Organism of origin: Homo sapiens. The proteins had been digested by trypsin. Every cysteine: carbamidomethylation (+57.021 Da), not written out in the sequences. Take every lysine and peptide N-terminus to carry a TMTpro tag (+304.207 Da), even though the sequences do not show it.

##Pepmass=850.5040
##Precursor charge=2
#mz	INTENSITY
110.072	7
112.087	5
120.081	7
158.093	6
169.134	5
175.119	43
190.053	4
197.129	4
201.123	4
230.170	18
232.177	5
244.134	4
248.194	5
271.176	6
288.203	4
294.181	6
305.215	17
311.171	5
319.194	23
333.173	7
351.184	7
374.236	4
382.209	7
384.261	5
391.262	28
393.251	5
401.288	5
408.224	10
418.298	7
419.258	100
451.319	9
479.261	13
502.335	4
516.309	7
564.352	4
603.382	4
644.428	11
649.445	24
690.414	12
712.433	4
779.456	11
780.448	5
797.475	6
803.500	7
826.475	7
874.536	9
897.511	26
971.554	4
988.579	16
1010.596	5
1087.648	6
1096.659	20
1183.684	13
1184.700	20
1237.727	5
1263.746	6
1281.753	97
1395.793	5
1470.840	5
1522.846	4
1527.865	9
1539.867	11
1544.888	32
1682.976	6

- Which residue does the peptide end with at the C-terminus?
  Residue: arginine (R).

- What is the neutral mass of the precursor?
  With 1.00728 as the proton mass, (m/z − 1.00728) × 2 = 1698.993 Da.

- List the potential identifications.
  NPPVNAISTTLLR
Probability correct: 99%

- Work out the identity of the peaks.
  y1: 175.119
y2: 288.203
y3: 401.288
y4: 502.335
y5: 603.382
y6: 690.414
y7: 803.500
y8: 874.536
y9: 988.579
y10: 1087.648
y11: 1184.700
y12: 1281.753
b1: 419.258
b2: 516.309
b4: 712.433
b5: 826.475
b6: 897.511
b7: 1010.596
y1-NH3: 158.093
y2-NH3: 271.176
y3-NH3: 384.261
y7-H2O^2: 393.251
y9-NH3: 971.554
y12-H2O: 1263.746
b11-NH3: 1395.793
a1: 391.262
int. PV-CO: 169.134
int. PV: 197.129
int. IS: 201.123
int. PPV: 294.181
int. PVN: 311.171
int. PVNA: 382.209
int. PPVN: 408.224
int. PPVNA: 479.261
imm R-NH3: 112.087
tag ion: 305.215

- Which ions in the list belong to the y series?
  y1, y2, y3, y4, y5, y6, y7, y8, y9, y10, y11 and y12.

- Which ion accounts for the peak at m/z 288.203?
  Peak m/z 288.203 -> y2: the last 2 residues (LR), charge 1+.

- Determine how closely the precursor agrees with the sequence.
  The calculated m/z is 850.5049, so the error is -1.1 ppm.